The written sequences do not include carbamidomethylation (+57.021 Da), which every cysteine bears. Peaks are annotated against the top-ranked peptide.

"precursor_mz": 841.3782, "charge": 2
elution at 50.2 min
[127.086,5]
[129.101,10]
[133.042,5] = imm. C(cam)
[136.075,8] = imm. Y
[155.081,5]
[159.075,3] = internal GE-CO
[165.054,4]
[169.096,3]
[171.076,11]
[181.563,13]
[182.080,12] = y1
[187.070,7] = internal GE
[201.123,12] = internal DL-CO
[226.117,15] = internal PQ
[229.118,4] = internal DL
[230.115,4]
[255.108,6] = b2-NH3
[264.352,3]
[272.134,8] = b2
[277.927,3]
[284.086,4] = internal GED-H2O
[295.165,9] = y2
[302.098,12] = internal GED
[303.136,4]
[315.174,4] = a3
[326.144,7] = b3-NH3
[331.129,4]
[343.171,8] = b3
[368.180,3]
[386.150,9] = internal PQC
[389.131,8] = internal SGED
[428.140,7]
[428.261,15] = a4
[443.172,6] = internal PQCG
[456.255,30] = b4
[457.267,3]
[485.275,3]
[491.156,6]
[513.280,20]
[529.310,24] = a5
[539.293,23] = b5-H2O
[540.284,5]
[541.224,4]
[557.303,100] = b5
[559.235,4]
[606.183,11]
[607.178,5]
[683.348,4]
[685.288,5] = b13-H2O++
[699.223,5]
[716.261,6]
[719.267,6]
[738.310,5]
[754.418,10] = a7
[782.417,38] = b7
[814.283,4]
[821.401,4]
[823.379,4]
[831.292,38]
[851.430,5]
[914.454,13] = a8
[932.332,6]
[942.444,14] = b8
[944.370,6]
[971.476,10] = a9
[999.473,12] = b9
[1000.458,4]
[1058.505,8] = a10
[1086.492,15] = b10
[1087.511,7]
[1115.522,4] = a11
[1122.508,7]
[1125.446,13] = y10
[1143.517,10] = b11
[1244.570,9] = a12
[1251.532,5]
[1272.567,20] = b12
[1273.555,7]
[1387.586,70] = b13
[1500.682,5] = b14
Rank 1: DRALTPQCGSGEDLY
Est. probability: 99%
Chemical formula: C69H108N20O27S
Calculated monoisotopic mass: 1680.7413 Da
Explained intensity: 69%
Protein match: Endonuclease domain-containing 1 protein (ENDOD1, O94919)
Species: Homo sapiens
Stretches of unproven order: D1-R2, P6-Q7

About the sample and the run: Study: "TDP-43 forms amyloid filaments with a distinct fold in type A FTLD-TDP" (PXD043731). Species of origin: Homo sapiens. Enzyme: chymotrypsin. Tandem mass spectra were obtained on Orbitrap Eclipse by means of HCD fragmentation.